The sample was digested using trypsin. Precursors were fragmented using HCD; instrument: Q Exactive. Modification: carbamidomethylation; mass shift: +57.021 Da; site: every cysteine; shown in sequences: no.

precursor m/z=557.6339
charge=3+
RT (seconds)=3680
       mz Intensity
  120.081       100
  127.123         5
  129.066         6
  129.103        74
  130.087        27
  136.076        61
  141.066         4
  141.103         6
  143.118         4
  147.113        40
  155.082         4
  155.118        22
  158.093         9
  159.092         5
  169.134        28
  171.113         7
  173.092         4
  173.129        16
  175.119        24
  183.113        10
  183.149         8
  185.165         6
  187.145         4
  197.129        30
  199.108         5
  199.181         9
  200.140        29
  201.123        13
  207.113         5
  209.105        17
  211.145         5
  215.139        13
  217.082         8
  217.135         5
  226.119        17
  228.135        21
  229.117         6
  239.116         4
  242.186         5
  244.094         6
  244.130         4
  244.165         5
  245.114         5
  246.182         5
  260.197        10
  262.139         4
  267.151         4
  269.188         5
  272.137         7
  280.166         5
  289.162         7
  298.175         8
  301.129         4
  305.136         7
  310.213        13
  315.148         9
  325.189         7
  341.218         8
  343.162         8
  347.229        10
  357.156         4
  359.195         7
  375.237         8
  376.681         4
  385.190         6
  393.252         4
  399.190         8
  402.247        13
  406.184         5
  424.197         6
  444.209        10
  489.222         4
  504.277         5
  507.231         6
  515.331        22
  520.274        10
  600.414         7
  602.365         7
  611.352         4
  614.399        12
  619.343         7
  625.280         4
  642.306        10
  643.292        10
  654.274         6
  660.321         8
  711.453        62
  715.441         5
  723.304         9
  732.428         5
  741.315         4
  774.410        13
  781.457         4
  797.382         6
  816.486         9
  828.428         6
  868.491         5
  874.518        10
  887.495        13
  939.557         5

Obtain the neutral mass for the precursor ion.
A neutral mass of 1669.880 Da follows from (m/z − 1.00728) × 3.

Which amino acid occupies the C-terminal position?
Arginine [R].

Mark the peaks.
imm(F)	120.081
y7	711.453
imm(Y)	136.076
y1	175.119
b1	155.118
y5	515.331
int IGG	228.135
int PVI	310.213
y4	402.247
y6	614.399
b5-H2O	642.306
b5-NH3	643.292
y8	874.518
b2	315.148
y1-NH3	158.093
int IIGG	341.218
b6++	399.190
b5	660.321
y3-NH3	272.137
y3	289.162
b6	797.382
a1	127.123

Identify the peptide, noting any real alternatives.
[Delta:H(2)C(2)]-KCPFTHYPVIIGGR
Confidence: probable
Other possibilities: nothing close

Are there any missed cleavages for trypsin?
1 skipped, after K1.